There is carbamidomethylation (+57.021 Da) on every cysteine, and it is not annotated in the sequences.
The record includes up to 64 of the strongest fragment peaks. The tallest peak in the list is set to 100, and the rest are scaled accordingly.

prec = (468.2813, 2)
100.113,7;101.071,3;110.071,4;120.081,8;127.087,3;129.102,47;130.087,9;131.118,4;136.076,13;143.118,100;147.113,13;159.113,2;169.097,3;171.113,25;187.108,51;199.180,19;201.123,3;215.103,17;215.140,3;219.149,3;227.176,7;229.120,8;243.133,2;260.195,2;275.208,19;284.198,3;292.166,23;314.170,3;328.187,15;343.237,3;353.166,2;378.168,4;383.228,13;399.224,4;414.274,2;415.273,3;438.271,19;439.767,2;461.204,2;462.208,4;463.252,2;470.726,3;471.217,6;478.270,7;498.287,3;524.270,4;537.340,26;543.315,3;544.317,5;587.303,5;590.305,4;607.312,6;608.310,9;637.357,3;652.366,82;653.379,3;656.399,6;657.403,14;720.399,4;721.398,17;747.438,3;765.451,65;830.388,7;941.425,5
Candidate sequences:
- GLLDVYKK (0.50)
- GLIDVYKK (0.50)
Matched peaks for the leading candidate: 147.113 y1, 275.208 y2, 438.271 y3, 537.340 y4, 652.366 y5, 765.451 y6, 383.228 y6^2, 439.767 y7^2, 171.113 b2, 284.198 b3, 399.224 b4, 129.102 y1-H2O, 130.087 y1-NH3, 747.438 y6-H2O, 143.118 a2, 187.108 internal-DV-CO, 199.180 internal-LL-CO, 201.123 internal-LD-CO, 215.103 internal-DV, 227.176 internal-LL, 229.120 internal-LD, 292.166 internal-YK, 328.187 internal-LDV, 378.168 internal-DVY, 136.076 Imm-Y

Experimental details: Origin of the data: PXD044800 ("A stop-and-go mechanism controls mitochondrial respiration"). In terms of species, the sample is from Saccharomyces cerevisiae. Recorded for this sample: material: mitochondria. Digestion was done with trypsin. The spectra were recorded on Orbitrap Exploris 480.